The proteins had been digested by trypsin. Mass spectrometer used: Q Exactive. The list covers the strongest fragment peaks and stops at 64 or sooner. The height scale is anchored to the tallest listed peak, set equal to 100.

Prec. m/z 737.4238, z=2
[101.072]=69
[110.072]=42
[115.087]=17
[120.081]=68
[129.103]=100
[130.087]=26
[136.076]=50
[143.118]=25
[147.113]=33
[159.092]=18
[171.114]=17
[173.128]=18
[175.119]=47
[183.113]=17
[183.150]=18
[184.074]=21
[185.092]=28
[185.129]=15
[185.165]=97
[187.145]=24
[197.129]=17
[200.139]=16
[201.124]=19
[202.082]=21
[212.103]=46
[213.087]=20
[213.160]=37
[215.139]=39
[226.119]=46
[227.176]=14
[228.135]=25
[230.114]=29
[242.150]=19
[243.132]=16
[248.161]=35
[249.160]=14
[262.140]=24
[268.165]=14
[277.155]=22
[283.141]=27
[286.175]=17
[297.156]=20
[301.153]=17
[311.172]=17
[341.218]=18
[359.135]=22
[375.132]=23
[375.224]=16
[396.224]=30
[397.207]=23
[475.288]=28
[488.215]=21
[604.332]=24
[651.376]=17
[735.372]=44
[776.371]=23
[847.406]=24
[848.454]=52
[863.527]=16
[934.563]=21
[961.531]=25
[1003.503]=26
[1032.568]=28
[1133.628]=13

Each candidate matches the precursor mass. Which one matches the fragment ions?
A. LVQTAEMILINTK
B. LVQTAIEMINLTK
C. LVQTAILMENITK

C, that is, LVQTAILMENITK.

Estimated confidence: confident, 99%
What each peak is:
| m/z | ion |
|---|---|
| 101.072 | immonium Q |
| 129.103 | y1-H2O |
| 130.087 | y1-NH3 |
| 147.113 | y1 |
| 185.165 | a2 |
| 213.160 | b2 |
| 248.161 | y2 |
| 268.165 | internal TAI-H2O |
| 283.141 | internal QTA-H2O |
| 286.175 | internal TAI |
| 301.153 | internal QTA |
| 341.218 | b3 |
| 375.132 | internal MEN |
| 475.288 | y4 |
| 488.215 | internal LMEN |
| 604.332 | y5 |
| 735.372 | y6 |
| 848.454 | y7 |
| 961.531 | y8 |
| 1032.568 | y9 |
| 1133.628 | y10 |